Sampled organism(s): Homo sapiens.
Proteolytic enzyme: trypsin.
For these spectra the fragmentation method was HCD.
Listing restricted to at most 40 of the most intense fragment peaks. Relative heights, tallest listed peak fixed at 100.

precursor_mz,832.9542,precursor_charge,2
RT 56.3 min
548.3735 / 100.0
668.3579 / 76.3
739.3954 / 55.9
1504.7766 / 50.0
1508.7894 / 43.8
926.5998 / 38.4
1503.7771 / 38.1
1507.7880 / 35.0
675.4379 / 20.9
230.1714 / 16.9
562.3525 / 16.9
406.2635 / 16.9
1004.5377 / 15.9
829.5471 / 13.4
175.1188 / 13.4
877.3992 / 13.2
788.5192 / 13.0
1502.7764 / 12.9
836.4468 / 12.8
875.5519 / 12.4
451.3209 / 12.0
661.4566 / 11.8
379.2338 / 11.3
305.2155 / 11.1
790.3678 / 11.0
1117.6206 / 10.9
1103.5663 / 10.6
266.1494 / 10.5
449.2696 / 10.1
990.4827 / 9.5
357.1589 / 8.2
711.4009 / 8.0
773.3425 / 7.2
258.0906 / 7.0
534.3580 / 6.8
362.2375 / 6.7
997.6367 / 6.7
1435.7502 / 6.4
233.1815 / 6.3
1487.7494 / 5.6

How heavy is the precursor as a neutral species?
The neutral mass is 1663.894 Da, from (m/z − 1.00728) × 2.

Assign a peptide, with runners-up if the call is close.
[TMTpro]-GSIIISPC[Carbamidomethyl]VVC[Carbamidomethyl]R
Confidence: fairly confident

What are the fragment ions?
175.1188 y1
305.2155 cleaved tag
362.2375 b1
449.2696 b2
534.3580 a3
562.3525 b3
675.4379 b4
773.3425 y6-NH3
788.5192 b5
790.3678 y6
875.5519 b6
877.3992 y7
990.4827 y8
1103.5663 y9

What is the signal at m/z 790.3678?
What appears at m/z 790.3678 is y6, namely the last 6 residues (PCVVCR), charge 1+.

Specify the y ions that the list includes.
y1, y6, y7, y8 and y9.